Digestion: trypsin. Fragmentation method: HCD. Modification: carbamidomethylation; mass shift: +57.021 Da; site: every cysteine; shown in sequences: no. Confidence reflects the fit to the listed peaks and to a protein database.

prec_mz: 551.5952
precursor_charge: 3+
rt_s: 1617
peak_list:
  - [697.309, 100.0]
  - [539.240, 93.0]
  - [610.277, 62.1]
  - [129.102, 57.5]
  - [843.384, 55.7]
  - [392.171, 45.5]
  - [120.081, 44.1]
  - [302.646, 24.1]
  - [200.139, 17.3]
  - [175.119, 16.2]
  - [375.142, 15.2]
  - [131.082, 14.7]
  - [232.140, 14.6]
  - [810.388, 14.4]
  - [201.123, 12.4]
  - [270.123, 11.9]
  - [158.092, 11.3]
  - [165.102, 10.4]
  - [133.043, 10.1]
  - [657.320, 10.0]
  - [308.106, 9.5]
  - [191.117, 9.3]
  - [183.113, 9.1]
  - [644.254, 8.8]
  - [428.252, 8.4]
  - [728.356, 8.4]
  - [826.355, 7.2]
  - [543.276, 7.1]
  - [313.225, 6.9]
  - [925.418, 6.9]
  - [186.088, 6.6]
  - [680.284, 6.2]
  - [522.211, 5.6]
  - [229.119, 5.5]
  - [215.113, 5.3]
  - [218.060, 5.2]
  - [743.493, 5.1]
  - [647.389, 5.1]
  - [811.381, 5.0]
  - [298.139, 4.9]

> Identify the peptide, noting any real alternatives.
AKLDDNADLSAFCGR
Probability: 98%
Could also be: n/a

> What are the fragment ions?
697.309	y(6)
539.240	y(4)
610.277	y(5)
843.384	b(8)
392.171	y(3)
120.081	imm F
200.139	b(2)
175.119	y(1)
375.142	y(3)-NH3
232.140	y(2)
810.388	y(7)
201.123	internal LS
270.123	y(4)++
158.092	y(1)-NH3
133.043	imm C(cam)
657.320	b(6)
308.106	internal FC
183.113	b(2)-NH3
428.252	b(4)
728.356	b(7)
826.355	b(8)-NH3
543.276	b(5)
313.225	b(3)
925.418	y(8)
186.088	internal NA
680.284	y(6)-NH3
522.211	y(4)-NH3
229.119	internal LD
215.113	y(2)-NH3
218.060	internal CG

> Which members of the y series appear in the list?
y1, y2, y3, y4, y5, y6, y7 and y8.